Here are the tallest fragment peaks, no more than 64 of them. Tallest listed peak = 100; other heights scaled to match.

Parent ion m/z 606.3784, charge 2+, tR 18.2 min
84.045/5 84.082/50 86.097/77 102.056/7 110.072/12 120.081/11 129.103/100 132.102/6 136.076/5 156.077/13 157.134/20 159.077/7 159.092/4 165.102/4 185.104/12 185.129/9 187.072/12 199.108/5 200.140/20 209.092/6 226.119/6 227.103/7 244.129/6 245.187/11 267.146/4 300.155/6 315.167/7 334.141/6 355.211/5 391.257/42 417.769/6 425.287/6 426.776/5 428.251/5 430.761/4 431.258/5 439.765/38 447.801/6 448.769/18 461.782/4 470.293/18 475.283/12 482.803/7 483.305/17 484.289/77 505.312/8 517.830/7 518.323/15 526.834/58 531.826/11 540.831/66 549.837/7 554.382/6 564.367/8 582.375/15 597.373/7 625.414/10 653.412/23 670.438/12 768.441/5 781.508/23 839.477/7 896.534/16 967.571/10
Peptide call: [Formyl]-RVAKVAKDAIL (80%)
Neutral mass: 1210.742 Da
Marked peaks:
mz,ion
84.082,imm. K-NH3
86.097,imm. L/I
132.102,y1
157.134,int(AI-CO)
159.077,int(DA-CO)
185.104,b1
185.129,int(AI)
187.072,int(DA)
200.140,int(AK)
244.129,int(KD)
245.187,y2
267.146,b2-NH3
300.155,int(DAI)
315.167,int(AKD)
355.211,b3
391.257,b7^2+
428.251,int(KDAI)
439.765,b8-H2O^2+
448.769,b8^2+
475.283,b9-H2O^2+
483.305,b4
484.289,b9^2+
531.826,b10-H2O^2+
540.831,b10^2+
554.382,a5
564.367,b5-H2O
582.375,b5
597.373,parent-H2O^2+
625.414,a6
653.412,b6
781.508,b7
896.534,b8
967.571,b9

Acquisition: Source species: Nitrospira moscoviensis. Recorded for this sample: strain: M-1; genome: NZ_CP011801.1; material: cells; medium: NOB mineral salts medium with nitrite; setting: membrane bioreactor, steady state; extract: membrane protein fraction (DDM solubilised). Proteins were subjected to digestion with chymotrypsin. Measurements were performed with Q Exactive as the instrument.